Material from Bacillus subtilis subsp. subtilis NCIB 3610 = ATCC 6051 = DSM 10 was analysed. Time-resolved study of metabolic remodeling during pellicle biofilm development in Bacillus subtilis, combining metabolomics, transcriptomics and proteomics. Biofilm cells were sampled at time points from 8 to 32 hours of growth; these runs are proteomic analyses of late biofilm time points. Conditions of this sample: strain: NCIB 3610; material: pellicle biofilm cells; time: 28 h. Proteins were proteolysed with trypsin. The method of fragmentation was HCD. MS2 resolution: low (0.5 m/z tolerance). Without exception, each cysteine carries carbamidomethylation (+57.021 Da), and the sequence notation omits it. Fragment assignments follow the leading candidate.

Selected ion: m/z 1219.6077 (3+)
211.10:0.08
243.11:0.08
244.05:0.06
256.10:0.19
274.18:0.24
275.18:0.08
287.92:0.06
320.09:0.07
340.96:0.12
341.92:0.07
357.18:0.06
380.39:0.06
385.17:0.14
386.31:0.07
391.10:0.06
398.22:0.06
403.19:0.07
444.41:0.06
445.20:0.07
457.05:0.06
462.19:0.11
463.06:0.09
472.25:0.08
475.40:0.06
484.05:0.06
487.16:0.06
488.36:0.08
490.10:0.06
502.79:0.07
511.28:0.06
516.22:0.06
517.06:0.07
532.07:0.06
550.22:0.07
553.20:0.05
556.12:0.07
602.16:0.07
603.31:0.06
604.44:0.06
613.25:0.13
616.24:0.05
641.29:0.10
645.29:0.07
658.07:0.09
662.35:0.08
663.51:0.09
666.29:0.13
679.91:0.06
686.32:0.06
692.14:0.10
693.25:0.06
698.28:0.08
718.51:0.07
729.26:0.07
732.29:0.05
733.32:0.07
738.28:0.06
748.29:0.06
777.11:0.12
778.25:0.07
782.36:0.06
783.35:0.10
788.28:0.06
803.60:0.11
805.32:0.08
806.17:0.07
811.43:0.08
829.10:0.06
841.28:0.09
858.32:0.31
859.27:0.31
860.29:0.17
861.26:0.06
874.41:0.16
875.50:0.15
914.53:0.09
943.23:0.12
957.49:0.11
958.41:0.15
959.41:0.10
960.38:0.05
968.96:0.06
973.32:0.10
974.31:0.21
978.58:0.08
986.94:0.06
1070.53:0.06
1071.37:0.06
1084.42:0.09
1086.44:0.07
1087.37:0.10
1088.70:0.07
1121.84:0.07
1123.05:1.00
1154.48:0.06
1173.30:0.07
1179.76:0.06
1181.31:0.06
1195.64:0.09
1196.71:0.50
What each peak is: 274.18 -> y2; 645.29 -> y6; 732.29 -> y7; 874.41 -> y9; 1195.64 -> y23^2; 256.10 -> b3; 385.17 -> b4; 472.25 -> b5; 805.32 -> b8; 1196.71 -> y12-18; 973.32 -> y19^2 or y10
Sequences that fit:
1. AALESEGFESVFFPAEAAHDLSHQIVAASSNGLVR [90%]
PTMs: none; Formula: C162H246N44O53; Calculated monoisotopic mass: 3655.7907 Da; Mass error: +2.9 ppm; Intensity explained: 17%; Cleavages seen: 9 of 34; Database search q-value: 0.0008; Species: Bacillus subtilis; Observed mass: 3655.801 Da